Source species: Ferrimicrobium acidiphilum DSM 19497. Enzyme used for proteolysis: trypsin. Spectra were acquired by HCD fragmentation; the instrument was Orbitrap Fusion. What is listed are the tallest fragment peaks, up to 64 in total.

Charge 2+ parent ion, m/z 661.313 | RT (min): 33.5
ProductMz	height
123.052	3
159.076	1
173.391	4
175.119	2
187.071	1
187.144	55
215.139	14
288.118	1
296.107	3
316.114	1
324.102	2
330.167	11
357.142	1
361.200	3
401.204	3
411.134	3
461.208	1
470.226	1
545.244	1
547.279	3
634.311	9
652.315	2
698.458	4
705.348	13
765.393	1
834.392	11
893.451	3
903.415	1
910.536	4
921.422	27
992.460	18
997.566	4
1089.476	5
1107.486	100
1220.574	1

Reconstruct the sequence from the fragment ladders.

A precursor at m/z 661.313 with charge 2+ means a neutral mass of 1320.611 Da.

Series: y; read from: C-terminus; start: water plus a proton (19.018):
y1 175.119: +156.101 = R
y2 361.200: +186.081 = W
y3 547.279: +186.079 = W
y4 634.311: +87.032 = S
y5 705.348: +71.037 = A
y6 834.392: +129.044 = E
y7 921.422: +87.030 = S
y8 992.460: +71.038 = A
y9 1107.486: +115.026 = D
y10 1220.574: +113.088 = L/I
Going from the last y ion to the whole peptide (MH+): 101.04 = T

Starting from a proton (1.007), the b series reads from the N-terminus:
b2 215.139: +214.132 = tentatively L/I + T, order unknown
b3 330.167: +115.028 = D
b4 401.204: +71.037 = A

Record: peptide TIDASEASWWR, matched; mass 1320.610 Da, calculated. These steps cannot tell L from I.

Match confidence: confident, 99%
Peak identities:
1107.486,y9
187.144,a2
921.422,y7
992.460,y8
215.139,b2
705.348,y5
330.167,b3
834.392,y6
634.311,y4
1089.476,y9-H2O
361.200,y2
547.279,y3
401.204,b4
175.119,y1
903.415,y7-H2O
470.226,b5-H2O
1220.574,y10
288.118,int. ASE
187.071,int. DA
159.076,int. AS
545.244,y9-H2O^2